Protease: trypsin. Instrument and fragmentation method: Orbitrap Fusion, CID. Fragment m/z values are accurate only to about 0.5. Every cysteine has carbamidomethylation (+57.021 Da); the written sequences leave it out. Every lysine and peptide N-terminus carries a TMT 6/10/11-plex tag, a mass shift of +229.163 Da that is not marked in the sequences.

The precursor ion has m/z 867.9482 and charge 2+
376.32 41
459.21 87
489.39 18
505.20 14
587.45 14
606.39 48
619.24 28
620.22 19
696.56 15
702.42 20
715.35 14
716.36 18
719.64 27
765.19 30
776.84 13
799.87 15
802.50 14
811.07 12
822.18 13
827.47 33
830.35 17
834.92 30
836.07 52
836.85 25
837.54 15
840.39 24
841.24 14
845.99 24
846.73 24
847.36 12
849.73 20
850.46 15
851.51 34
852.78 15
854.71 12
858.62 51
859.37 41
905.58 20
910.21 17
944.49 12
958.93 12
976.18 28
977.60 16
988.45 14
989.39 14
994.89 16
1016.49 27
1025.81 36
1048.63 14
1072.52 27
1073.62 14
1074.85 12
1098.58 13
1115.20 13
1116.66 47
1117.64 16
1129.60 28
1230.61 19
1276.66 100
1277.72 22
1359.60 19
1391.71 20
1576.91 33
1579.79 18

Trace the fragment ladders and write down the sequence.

The neutral mass of the precursor (m/z 867.9482, 2+) is 1733.882 Da.

With water plus a proton (19.018) as the starting point, the y ladder from the C-terminus reads:
y1 376.32: +357.30 = K(+229.16)
y2 505.20: +128.88 = E
y3 606.39: +101.19 = T
y5 905.58: +299.19 = a gap that fits L/I + W (order open)
y7 1116.66: +211.08 = a gap that fits N + P (order open)
y8 1276.66: +160.00 = C(+57.02)
y9 1391.71: +115.05 = D
Last y -> MH+ (whole peptide): 343.18 = N with the terminal +229.16

Stepping through the b ions from the N-terminus, beginning from a proton (1.007):
b2 459.21: +458.20 = a gap that fits D + N, or Q + T, after taking off the terminal +229.16 (order open)
b3 619.24: +160.03 = C(+57.02)
b4 716.36: +97.12 = P
b5 830.35: +113.99 = N
b6 1016.49: +186.14 = W
b7 1129.60: +113.11 = L/I
b8 1230.61: +101.01 = T
b9 1359.60: +128.99 = E
Mass difference, last b ion to MH+ minus H2O: 357.28 = K(+229.16)

Matched peptide: NDCPNWITEK. Calculated mass: 1733.881 Da. The steps do not tell L from I, so the letters chosen there are not shown by the ladders.

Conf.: 0.99
Interpreted peaks: y_1 +K 376.32, y_2 +E 505.20, y_3 +T 606.39, y_5 +WI 905.58, y_7 +PN 1116.66, y_8 +C 1276.66, y_9 +D 1391.71, y_9++ 696.56, b_2 +ND 459.21, b_3 +C 619.24, b_4 +P 716.36, b_5 +N 830.35, b_6 +W 1016.49, b_7 +I 1129.60, b_8 +T 1230.61, b_9 +E 1359.60, y_4-NH3 702.42, a_6 988.45, precursor-H2O++ 858.62, y_7 isotope 1117.64, y_8 isotope 1277.72